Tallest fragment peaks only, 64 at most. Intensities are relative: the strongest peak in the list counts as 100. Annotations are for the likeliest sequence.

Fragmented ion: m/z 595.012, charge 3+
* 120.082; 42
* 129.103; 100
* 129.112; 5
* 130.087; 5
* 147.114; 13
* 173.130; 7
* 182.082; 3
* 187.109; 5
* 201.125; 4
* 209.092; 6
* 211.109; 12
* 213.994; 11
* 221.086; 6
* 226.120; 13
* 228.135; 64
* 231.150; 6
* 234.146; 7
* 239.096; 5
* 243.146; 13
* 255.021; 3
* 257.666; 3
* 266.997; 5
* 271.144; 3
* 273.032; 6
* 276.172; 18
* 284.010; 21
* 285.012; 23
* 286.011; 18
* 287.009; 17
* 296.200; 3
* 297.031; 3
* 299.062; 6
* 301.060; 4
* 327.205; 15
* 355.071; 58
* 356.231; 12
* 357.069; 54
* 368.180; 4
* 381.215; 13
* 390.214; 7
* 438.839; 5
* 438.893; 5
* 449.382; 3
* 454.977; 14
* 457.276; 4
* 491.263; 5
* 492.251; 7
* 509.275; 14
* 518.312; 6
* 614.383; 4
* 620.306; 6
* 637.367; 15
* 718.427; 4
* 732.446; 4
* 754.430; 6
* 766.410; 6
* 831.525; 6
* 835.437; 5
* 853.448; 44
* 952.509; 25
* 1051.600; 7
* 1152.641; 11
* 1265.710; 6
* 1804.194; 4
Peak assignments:
147.114	y1+
234.146	y2+
381.215	y3+
509.275	y4+
637.367	y5+
766.410	y6+
853.448	y7+
952.509	y8+
1152.641	y10+
1265.710	y11+
754.430	y13++
276.172	b2+
390.214	b3+
518.312	b4+
732.446	b6+
831.525	b7+
129.103	y1-H2O+
130.087	y1-NH3+
491.263	y4-H2O+
492.251	y4-NH3+
835.437	y7-H2O+
457.276	b8-NH3++
356.231	int. NKI
120.082	Imm-F
Putative peptide: FKNKITVVSEKQFSK [0.99]
Matched intensity: 45%
Bonds covered: 13 of 14
From protein: Ribosomal protein eL22-like (RPL22L1, Q6P5R6)
Organism: Homo sapiens
Neutral mass: 1782.014 Da
Order taken from the database: F1-K2

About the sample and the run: Source organism: Homo sapiens. The peptides result from digestion with trypsin. These are HCD spectra.